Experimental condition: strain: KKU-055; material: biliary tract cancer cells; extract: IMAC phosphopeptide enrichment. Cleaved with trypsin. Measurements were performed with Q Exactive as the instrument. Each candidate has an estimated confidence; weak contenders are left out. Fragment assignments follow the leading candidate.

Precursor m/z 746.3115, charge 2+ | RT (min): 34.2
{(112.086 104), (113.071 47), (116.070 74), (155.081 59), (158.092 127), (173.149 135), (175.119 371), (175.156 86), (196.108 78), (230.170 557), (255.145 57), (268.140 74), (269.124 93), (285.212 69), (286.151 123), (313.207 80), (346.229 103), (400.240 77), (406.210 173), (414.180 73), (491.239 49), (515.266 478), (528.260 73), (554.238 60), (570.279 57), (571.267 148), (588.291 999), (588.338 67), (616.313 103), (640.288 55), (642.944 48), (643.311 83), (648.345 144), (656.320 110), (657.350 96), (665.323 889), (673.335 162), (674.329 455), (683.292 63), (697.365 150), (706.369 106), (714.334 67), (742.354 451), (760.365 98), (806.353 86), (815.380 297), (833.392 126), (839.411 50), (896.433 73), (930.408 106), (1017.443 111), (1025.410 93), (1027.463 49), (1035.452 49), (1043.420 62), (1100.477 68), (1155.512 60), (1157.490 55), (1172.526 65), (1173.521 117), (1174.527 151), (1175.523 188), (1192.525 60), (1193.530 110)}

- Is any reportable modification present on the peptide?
  Yes, report a TMT 6/10/11-plex tag on the N-terminus, oxidation on M1 and phosphorylation on S6.

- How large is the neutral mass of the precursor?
  The calculation (m/z − 1.00728) × 2 returns 1490.608 Da.

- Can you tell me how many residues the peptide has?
  A total of 11 residues.

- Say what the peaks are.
  175.119 (y1 +R), 491.239 (y4 +GMQ), 588.291 (y5 +P), 158.092 (y1-NH3), 286.151 (y2-NH3), 571.267 (y5-NH3), 714.334 (y7-H3PO4), 815.380 (y8-H3PO4), 930.408 (y9-H3PO4), 1017.443 (y10-H3PO4), 400.240 (b2-CH4SO), 515.266 (b3-CH4SO), 616.313 (b4-CH4SO), 673.335 (b5-CH4SO), 806.353 (b6-H3PO4), 414.180 (int PGMQ), 112.086 (immonium R-NH3), 230.170 (whole tag)

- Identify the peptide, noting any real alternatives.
  [+229.1629]-M[+15.9949]SDTGS[+79.9663]PGMQR (fairly high); else [+229.1629]-M[+15.9949]S[+79.9663]DTGSPGMQR (very low)
The doubt is over which residue is modified.

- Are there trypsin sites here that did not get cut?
  Zero missed sites.